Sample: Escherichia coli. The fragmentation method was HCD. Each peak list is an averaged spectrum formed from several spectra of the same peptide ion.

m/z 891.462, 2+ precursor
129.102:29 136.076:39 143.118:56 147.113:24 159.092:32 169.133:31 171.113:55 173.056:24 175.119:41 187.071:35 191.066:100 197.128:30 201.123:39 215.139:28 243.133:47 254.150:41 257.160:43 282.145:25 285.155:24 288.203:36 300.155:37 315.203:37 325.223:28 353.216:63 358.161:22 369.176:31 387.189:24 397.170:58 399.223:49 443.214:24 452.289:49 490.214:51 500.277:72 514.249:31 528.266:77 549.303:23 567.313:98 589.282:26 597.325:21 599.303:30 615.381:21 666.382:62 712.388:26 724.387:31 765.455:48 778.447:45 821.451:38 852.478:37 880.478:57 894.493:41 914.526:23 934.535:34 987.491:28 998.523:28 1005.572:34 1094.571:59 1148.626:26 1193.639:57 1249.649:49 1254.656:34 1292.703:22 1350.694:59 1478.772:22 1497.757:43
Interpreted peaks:
191.066 y_2 +DG
490.214 y_5 +EGL
589.282 y_6 +V
1254.656 y_13
243.133 b_2 +LE
358.161 b_3 +D
528.266 b_5 +GL
724.387 b_7 +PV
880.478 b_9 +GV
1094.571 b_11 +VD
1193.639 b_12 +V
1292.703 b_13 +V
1478.772 b_15 +EG
173.056 y_2-H2O
397.170 b_4-H2O
215.139 a_2
500.277 a_5
852.478 a_9
254.150 int(PVG)
282.145 int(EGL-H2O)
300.155 int(EGL)
353.216 int(PVGV)
399.223 int(VEGL)
443.214 int(DVVE)
452.289 int(PVGVV)
567.313 int(PVGVVD)
Hits:
1. LEDGLPVGVVDVVEGLDG 99%
Modified residues: none | Formula: C78H128N18O29 | Calculated mass: 1780.9095 Da | Explained intensity: 47% | Bond coverage: 10 of 17 | From protein: 6-phosphogluconolactonase (pgl, P52697) | Protein's organism: Escherichia coli | Residues the ladder does not order: L1-E2, G4-L5, P6-V7, G8-V9, V10-D11, E14-G15, D17-G18